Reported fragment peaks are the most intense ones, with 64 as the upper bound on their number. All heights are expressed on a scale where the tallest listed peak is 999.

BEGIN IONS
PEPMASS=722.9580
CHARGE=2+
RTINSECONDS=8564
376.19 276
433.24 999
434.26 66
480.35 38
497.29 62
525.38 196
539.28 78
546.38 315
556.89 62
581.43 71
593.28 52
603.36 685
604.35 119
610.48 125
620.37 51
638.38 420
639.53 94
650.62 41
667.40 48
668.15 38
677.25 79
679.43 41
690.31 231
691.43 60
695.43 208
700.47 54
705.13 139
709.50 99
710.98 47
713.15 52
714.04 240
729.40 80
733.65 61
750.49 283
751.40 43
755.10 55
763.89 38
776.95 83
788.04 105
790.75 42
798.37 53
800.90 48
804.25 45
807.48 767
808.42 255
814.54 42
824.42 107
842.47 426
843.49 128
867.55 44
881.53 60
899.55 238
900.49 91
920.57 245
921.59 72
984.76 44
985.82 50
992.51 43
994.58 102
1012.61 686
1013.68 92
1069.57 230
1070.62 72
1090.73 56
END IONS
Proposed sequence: VALAGLLGFGLGK(tmt) (0.99)
Modifications: a TMT 6/10/11-plex tag on K13 | Calculated mass: 1443.9016 Da | Mass error: -0.1 ppm | Matched intensity: 79% | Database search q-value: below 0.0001 | Protein match: OCIA domain-containing protein 2 (OCIAD2, Q56VL3) | Organism: Homo sapiens | Observed mass: 1443.901 Da
Ions assigned: y1 at 376.19, y2 at 433.24, y2 13C at 434.26, a6 at 497.29, b6 at 525.38, y3 at 546.38, y10(2+) at 581.43, y4 at 603.36, y4 13C at 604.35, b7-H2O at 620.37, b7 at 638.38, b7 13C at 639.53, a8 at 667.40, b8 at 695.43, prec-H2O(2+) at 714.04, y5 at 750.49, y5 13C at 751.40, y6 at 807.48, y6 13C at 808.42, a9 at 814.54, b9-H2O at 824.42, b9 at 842.47, b9 13C at 843.49, b10-H2O at 881.53, b10 at 899.55, b10 13C at 900.49, y7 at 920.57, y7 13C at 921.59, b11-H2O at 994.58, b11 at 1012.61, b11 13C at 1013.68, b12 at 1069.57, b12 13C at 1070.62, y9 at 1090.73

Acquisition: Biological source: Homo sapiens. Sample conditions: strain: SH-SY5Y; material: cell lysate; extract: streptavidin enrichment of probe-labelled proteins. Digested with trypsin. Fragment spectra were generated by CID and measured on Orbitrap Fusion Lumos. Expect fragment mass errors of up to 0.5 m/z.